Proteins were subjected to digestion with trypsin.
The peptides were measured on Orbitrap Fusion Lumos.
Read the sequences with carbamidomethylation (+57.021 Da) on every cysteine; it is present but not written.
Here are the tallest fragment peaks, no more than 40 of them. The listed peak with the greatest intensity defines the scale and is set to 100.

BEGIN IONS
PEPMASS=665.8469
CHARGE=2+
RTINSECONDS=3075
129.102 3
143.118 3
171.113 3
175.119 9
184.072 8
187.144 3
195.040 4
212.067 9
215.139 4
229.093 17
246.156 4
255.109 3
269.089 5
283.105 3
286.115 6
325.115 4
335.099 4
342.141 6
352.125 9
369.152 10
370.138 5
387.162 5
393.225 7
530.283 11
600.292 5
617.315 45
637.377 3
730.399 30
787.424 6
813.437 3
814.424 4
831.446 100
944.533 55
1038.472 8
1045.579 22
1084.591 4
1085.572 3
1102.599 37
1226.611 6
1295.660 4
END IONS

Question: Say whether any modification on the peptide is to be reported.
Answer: None to report.

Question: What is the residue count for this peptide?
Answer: Peptide length = 12 residues.

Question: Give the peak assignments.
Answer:
175.119	y1
246.156	y2
393.225	y3
530.283	y4
617.315	y5
730.399	y6
831.446	y7
944.533	y8
1045.579	y9
1102.599	y10
229.093	b2
286.115	b3
387.162	b4
600.292	y5-NH3
813.437	y7-H2O
814.424	y7-NH3
1084.591	y10-H2O
1085.572	y10-NH3
212.067	b2-NH3
269.089	b3-NH3
369.152	b4-H2O
370.138	b4-NH3
187.144	internal TI-CO
215.139	internal TI

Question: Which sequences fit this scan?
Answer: NNGTITISHFAR
Assignment confidence: 99%

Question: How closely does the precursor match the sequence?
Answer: The error is +0.2 ppm relative to the theoretical m/z of 665.8468.

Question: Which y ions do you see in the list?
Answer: y1, y2, y3, y4, y5, y6, y7, y8, y9 and y10.

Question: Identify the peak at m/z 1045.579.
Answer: The peak at m/z 1045.579 is assigned to y9, which represents the last 9 residues (TITISHFAR), charge 1+.